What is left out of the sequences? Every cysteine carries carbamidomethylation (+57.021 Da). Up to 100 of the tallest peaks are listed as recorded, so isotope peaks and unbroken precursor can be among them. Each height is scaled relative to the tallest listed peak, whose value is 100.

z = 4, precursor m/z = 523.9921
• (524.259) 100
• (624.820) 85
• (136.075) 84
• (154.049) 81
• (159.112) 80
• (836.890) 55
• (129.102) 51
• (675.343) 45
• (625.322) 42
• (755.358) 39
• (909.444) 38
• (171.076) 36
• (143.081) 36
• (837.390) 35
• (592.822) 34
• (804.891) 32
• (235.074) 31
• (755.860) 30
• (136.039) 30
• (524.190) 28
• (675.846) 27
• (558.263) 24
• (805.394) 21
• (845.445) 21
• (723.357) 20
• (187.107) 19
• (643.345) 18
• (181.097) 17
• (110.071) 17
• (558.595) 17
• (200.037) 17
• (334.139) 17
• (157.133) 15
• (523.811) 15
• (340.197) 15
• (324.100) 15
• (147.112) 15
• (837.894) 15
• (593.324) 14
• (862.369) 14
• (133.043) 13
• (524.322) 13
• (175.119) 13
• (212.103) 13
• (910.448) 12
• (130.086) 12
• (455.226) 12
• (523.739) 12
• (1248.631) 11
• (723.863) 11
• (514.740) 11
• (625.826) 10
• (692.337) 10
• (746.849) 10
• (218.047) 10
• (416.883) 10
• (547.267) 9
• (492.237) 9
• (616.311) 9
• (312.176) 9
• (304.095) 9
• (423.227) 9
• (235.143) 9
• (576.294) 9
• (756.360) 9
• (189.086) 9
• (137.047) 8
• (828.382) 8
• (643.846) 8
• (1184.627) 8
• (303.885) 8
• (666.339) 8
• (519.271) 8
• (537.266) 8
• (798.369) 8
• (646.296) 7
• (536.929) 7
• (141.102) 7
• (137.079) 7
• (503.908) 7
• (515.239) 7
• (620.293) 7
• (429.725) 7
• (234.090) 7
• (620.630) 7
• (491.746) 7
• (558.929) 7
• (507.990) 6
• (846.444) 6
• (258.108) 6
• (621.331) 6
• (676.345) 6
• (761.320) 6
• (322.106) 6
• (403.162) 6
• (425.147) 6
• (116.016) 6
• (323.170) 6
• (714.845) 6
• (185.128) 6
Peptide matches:
1. SM[Oxidation]SVYCTPNKPSRTSM[Oxidation]SK: 99%
Mods: oxidation on M2 and oxidation on M16
Molecular formula: C84H141N25O31S3
Monoisotopic mass: 2091.9387 Da
Precursor error: +0.3 ppm
Share of listed intensity explained: 61%
Bond coverage: 10 of 17
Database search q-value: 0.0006
Order taken from the database: S1-M2, P11-S17
Explained peaks:
ion	m/z
y1	147.112
y8	909.444
y8^2	455.226
y9^2	519.271
y10^2	576.294
y11	1248.631
y11^2	624.820
y11^3	416.883
y12^2	675.343
y13^2	755.358
y13^3	503.908
y14^2	836.890
y14^3	558.263
y16^3	620.293
b2	235.074
b3	322.106
y1-18	129.102
y1-17	130.086
y8-64	845.445
y8-64^2	423.227
y11-64	1184.627
y11-64^2	592.822
y11-17^2	616.311
y12-64^2	643.345
y12-18^2	666.339
y13-64^2	723.357
y13-17^2	746.849
y14-64^2	804.891
y14-17^2	828.382
b2-64	171.076
b3-64	258.108
b3-18	304.095
b4-18	403.162
prec-64^4	507.990
M[Oxidation]SV internal	334.139
PNK internal	340.197
YCT internal	425.147
immonium C(cam)	133.043
immonium Y	136.075
immonium Y+i	137.079
y14^3+i	558.595
y14^3+2i	558.929
y11-64^2+i	593.324
y16^3+i	620.630
y11^2+i	625.322
y11^2+2i	625.826
y12-64^2+i	643.846
y12^2+i	675.846
y12^2+2i	676.345
y13-64^2+i	723.863
y13^2+i	755.860
y13^2+2i	756.360
y14-64^2+i	805.394
y14^2+i	837.390
y14^2+2i	837.894
y8-64+i	846.444
y8+i	910.448

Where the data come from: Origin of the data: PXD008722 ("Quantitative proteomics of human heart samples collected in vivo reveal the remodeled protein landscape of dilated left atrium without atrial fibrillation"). Derived from Homo sapiens. Conditions of this sample: material: right atrium biopsy; clinical group: mitral valve regurgitation; fraction: 12. The digestion used trypsin. MS2 spectra: HCD, acquired on Q Exactive.